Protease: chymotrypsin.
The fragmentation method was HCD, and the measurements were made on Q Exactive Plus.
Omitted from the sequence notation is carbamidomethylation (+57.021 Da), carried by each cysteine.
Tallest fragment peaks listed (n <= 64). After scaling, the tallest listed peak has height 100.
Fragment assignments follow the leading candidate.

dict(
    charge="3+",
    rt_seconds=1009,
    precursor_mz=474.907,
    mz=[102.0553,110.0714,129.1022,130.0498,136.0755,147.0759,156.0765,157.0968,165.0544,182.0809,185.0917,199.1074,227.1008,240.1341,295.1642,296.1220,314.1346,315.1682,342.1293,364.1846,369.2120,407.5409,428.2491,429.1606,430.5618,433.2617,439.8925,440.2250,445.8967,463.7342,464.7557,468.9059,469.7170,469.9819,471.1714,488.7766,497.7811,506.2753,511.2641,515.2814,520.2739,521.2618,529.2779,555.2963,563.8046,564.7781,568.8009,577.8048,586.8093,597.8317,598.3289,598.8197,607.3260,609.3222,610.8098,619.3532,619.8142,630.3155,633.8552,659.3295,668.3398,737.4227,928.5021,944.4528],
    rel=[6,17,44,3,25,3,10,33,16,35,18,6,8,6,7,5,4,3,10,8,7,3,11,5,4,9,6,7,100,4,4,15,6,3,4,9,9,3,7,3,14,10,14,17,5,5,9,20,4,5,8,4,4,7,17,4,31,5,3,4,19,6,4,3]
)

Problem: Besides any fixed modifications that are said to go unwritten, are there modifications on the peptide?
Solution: No, there is none to report.

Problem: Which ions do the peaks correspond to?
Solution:
- 102.06: imm. E
- 136.08: imm. Y
- 157.10: a2
- 182.08: y1
- 185.09: b2
- 199.11: internal PE-CO
- 227.10: internal PE
- 295.16: y2
- 296.12: b3-H2O
- 314.13: b3
- 315.17: internal KGE
- 342.13: internal PED
- 369.21: y6++
- 428.25: internal GEKI
- 429.16: b4
- 433.26: y7++
- 445.90: y11+++
- 468.91: p-H2O+++
- 471.17: internal PEDE
- 488.78: y8-H2O++
- 497.78: y8++
- 555.30: y9++
- 564.78: b10++
- 609.32: y5
- 610.81: y10-H2O++
- 619.81: y10++
- 659.33: y11-H2O++
- 668.34: y11++
- 737.42: y6

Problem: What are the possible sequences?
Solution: SPEDEKKGEKIY
Estimated probability: 0.99